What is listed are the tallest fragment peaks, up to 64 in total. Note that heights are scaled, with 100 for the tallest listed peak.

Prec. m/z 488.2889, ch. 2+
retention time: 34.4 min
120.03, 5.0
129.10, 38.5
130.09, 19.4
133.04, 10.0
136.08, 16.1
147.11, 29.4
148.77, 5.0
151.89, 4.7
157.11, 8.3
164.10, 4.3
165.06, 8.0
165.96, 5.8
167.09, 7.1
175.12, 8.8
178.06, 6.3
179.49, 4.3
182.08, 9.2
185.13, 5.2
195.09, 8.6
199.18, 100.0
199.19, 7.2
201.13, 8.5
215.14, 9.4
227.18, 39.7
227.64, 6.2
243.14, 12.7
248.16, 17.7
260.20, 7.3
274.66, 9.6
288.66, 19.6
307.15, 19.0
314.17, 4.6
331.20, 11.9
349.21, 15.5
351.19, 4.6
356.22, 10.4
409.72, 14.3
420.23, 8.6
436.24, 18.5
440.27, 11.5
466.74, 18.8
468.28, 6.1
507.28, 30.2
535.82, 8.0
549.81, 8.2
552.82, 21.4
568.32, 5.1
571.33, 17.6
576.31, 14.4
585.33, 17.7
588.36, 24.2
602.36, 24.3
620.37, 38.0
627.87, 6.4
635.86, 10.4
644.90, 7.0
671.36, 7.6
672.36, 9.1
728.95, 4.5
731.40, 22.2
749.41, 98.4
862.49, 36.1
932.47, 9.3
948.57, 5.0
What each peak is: y1 (147.11) | y2 (248.16) | y3 (349.21) | y4 (436.24) | y5 (507.28) | y6 (620.37) | y7 (749.41) | y8 (862.49) | b2 (227.18) | b3 (356.22) | y1-H2O (129.10) | y1-NH3 (130.09) | y3-H2O (331.20) | y6-H2O (602.36) | y7-H2O (731.40) | a2 (199.18) | int. LA (185.13) | int. LE-CO (215.14) | int. LE (243.14) | int. ELA (314.17)
Best candidate: LLELASTTK (99%)
Calculated mass: 974.5648 Da
Matched intensity: 58%
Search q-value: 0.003

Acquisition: Digestion protease: trypsin. The peptide ions were fragmented by HCD; the mass spectrometer was Orbitrap Exploris 480.